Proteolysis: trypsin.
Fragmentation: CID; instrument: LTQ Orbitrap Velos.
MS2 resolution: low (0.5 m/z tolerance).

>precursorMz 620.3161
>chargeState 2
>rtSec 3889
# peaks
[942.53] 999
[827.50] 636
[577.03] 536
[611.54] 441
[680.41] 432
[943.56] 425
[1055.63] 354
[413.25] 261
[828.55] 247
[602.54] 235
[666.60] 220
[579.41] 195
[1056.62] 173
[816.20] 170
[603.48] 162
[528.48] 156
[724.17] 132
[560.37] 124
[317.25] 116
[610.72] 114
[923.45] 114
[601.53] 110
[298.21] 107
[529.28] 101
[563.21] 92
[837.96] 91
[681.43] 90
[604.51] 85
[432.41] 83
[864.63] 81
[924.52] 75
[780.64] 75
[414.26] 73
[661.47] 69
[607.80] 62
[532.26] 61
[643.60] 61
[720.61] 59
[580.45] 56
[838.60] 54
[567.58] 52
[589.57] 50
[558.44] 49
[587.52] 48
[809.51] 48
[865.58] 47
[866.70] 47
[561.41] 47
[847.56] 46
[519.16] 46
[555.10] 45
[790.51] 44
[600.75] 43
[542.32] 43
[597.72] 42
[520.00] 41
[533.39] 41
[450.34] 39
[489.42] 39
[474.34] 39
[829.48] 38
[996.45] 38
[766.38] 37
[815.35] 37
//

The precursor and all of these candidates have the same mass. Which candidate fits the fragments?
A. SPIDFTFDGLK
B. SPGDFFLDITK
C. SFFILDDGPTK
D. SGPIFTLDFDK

SPIDFTFDGLK (A).

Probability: 99%
Peaks accounted for:
ion	m/z
b3	298.21
y3	317.25
b4	413.25
y4	432.41
y9(2+)	528.48
b5-H2O	542.32
b5	560.37
y10(2+)	577.03
y5	579.41
y5 M+1	580.45
precursor-H2O(2+)	611.54
b6	661.47
y6	680.41
y6 M+1	681.43
b7-H2O	790.51
y7-H2O	809.51
y7	827.50
y7 M+1	828.55
b8	923.45
y8	942.53
y8 M+1	943.56
y9	1055.63
y9 M+1	1056.62